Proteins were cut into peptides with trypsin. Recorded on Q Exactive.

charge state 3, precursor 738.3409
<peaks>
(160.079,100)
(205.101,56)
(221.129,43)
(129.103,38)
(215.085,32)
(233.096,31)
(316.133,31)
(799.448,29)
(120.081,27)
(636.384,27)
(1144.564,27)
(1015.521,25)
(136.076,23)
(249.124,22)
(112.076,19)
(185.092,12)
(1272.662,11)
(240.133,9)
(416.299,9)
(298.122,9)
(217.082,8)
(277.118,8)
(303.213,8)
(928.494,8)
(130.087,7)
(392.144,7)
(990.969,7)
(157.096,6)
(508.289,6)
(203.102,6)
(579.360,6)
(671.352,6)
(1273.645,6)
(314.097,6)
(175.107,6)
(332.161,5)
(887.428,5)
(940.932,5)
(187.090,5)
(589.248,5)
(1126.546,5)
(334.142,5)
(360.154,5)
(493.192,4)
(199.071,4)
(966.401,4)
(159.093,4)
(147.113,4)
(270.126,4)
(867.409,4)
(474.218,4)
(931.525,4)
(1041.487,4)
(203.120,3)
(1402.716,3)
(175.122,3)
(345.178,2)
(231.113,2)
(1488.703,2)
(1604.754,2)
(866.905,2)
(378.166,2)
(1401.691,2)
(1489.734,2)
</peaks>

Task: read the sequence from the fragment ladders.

The precursor at m/z 738.3409 with charge 3+ has a neutral mass of 2212.001 Da.

y series (read from the C-terminus; start 19.018, water plus a proton):
y1 147.113: +128.095 = K
y2 303.213: +156.100 = R
y3 416.299: +113.086 = L/I
y4 579.360: +163.061 = Y
y5 636.384: +57.024 = G
y6 799.448: +163.064 = Y
y7 928.494: +129.046 = E
y8 1015.521: +87.027 = S
y9 1144.564: +129.043 = E
y10 1272.662: +128.098 = K
y11 1401.691: +129.029 = E
MH+ exceeds the last y ion by 811.32, corresponding to an open gap

We read the b series from the N-terminus, starting from a proton (1.007):
b2 233.096: +232.089 = maybe M + T; order not shown
b3 334.142: +101.046 = T

Joining the ladders at b 334.142 and y 1401.691: 478.18 = an open gap

Together the steps give <232.089>T<478.18>EKESEYGYLRK, with each open stretch written as its mass. L = Leu or Ile.

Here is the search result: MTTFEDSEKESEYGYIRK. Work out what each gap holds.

232.089: MT, 232.088 by calculation
478.18: FEDS, 478.170 by calculation
Whole peptide: calculated 2211.999 Da, measured 2212.001.

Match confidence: 99%
Annotation: a2 = 205.101; TF-CO internal = 221.129; y1-H2O = 129.103; b2-H2O = 215.085; b2 = 233.096; b3-H2O = 316.133; y6 = 799.448; F immonium = 120.081; y5 = 636.384; y9 = 1144.564; y8 = 1015.521; Y immonium = 136.076; TF internal = 249.124; TT-H2O internal = 185.092; y10 = 1272.662; y3 = 416.299; SE internal = 217.082; FE internal = 277.118; y2 = 303.213; y7 = 928.494; y1-NH3 = 130.087; FED internal = 392.144; y16^2 = 990.969; TT internal = 203.102; y4 = 579.360; TT-CO internal = 175.107; y9-H2O = 1126.546; b3 = 334.142; TFE-H2O internal = 360.154; TFED internal = 493.192; SE-H2O internal = 199.071; y1 = 147.113; y14^2 M+1 = 867.409; SEKE internal = 474.218; y17^2 = 1041.487; SEK internal = 345.178; TF-H2O internal = 231.113; y14^2 = 866.905; TFE internal = 378.166; y11 = 1401.691